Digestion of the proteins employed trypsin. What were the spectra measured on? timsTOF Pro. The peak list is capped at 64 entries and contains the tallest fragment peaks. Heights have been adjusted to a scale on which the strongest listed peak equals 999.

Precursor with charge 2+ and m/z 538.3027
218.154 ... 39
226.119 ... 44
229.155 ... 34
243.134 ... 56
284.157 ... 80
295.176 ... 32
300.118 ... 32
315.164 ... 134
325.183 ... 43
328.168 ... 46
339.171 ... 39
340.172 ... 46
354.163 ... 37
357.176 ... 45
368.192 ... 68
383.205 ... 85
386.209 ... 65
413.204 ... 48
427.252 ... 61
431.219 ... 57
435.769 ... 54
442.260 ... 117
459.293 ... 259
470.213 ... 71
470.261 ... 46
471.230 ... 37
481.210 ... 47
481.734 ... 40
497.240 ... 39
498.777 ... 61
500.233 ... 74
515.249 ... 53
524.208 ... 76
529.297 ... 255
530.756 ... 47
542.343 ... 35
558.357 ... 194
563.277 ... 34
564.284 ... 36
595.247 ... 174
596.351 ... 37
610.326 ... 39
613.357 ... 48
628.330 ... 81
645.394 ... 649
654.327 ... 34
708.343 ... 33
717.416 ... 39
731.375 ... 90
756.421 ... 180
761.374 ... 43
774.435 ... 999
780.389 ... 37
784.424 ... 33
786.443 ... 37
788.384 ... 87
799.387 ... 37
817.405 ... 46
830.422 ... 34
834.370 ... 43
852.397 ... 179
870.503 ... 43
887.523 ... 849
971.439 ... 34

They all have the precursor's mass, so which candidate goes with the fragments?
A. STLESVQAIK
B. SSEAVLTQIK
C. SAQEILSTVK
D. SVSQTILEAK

A
The b and y ions that match come to 6 for A, 0 for B, 1 for C and 1 for D.

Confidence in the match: confident, 99%
Peak labels: y4 (459.293), y5 (558.357), y6 (645.394), y7 (774.435), y8 (887.523), b4 (431.219), y4-NH3 (442.260), y7-H2O (756.421), y8-NH3 (870.503), b3-H2O (284.157), b4-H2O (413.204), b5-H2O (500.233), b8-NH3 (799.387), prec-H2O²⁺ (529.297), int(LE) (243.134), int(SVQ) (315.164)